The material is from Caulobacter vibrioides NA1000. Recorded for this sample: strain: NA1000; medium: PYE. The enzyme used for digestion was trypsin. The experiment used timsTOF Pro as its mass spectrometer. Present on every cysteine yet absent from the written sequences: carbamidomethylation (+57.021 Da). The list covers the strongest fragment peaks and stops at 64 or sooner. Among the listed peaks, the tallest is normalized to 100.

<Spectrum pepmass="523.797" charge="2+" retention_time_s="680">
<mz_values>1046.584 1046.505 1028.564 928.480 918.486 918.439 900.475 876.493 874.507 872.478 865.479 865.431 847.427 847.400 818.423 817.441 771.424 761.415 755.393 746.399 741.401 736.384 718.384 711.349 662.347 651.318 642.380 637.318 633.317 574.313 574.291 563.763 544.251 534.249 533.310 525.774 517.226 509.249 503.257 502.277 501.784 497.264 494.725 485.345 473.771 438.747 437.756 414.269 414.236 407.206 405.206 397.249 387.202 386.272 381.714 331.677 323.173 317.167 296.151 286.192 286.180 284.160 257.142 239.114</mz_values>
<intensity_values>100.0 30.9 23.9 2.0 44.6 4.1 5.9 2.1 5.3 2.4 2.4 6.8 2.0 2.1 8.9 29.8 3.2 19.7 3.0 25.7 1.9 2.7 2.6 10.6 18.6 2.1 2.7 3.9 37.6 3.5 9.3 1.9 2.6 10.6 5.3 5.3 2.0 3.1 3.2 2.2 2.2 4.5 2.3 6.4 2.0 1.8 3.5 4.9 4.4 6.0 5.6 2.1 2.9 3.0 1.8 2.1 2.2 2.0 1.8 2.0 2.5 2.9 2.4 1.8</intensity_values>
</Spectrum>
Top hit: KTAIVEETR
Confidence in the match: firm
Mods: none
Molecular formula: C44H79N13O16
Bonds covered: 8 of 8
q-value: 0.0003
Protein: DNA-directed RNA polymerase subunit beta' (rpoC, Q9AAU1)
Species: Caulobacter vibrioides
Residues whose order the peaks leave open: none
Assigned peaks:
b3-17	284.160
y5^2+	317.167
a4	386.272
y3-18	387.202
b4-17	397.249
y3	405.206
b4	414.269
y4-17	517.226
y4	534.249
y5	633.317
b6	642.380
y6	746.399
b7	771.424
y7	817.441
b8	872.478
y8-18	900.475
y8	918.486
prec	1046.584
Probably mixed in: SFTHAADAAR, 2+, precursor 523.75. Ions: y5 503.257, b5 544.251, y6 574.291, y7 711.349